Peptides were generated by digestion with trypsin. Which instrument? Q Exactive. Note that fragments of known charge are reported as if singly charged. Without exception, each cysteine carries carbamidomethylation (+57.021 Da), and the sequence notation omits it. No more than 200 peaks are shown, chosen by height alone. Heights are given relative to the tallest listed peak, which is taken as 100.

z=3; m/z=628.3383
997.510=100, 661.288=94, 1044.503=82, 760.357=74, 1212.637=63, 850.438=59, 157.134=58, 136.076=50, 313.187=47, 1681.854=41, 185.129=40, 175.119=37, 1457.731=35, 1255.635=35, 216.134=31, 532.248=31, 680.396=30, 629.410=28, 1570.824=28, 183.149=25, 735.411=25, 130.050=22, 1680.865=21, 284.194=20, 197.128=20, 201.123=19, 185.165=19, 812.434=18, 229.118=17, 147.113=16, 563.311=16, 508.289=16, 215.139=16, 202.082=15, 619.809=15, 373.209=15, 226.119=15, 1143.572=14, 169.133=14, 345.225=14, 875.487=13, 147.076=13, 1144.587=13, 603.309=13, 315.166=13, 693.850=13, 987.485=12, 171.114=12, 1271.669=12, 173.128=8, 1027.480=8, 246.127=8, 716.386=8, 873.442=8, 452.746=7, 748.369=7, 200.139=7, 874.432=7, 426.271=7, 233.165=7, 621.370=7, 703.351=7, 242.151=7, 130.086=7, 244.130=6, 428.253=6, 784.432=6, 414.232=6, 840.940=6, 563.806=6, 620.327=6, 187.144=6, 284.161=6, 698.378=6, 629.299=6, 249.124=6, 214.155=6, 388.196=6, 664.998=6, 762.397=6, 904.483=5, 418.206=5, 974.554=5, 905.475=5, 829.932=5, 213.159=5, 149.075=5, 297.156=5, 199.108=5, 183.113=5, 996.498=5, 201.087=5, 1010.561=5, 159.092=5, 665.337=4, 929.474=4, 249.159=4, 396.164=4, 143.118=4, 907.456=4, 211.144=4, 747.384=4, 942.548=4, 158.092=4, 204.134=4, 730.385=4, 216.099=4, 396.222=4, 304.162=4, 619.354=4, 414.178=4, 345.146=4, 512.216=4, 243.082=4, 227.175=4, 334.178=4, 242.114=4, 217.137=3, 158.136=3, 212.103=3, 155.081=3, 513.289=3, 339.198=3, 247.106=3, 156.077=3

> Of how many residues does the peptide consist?
The peptide has 17 residues.

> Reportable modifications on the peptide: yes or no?
Modifications to report: none.

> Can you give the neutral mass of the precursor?
The expression (m/z − 1.00728) × 3 evaluates to 1881.993 Da.

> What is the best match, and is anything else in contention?
ALQLADKVGNLVENNER
Match probability: 0.99

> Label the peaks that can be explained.
157.134 a2, 158.092 y1-NH3, 158.136 a2 isotope, 175.119 y1, 185.129 b2, 304.162 y2, 313.187 b3, 315.166 ADK internal, 414.232 ADKV internal, 418.206 y3, 426.271 b4, 428.253 LADK internal, 532.248 y4, 661.288 y5, 693.850 y12++, 760.357 y6, 840.940 y15-H2O++, 873.442 y7, 987.485 y8, 1010.561 b10, 1027.480 y9-NH3, 1044.503 y9, 1143.572 y10, 1271.669 y11, 1457.731 y13, 1570.824 y14, 1680.865 y15-H2O, 1681.854 y15-NH3

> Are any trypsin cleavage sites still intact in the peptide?
Uncut after K7; total 1.

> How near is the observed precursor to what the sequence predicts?
Taking 628.3376 as the calculated m/z, the error equals +1.2 ppm.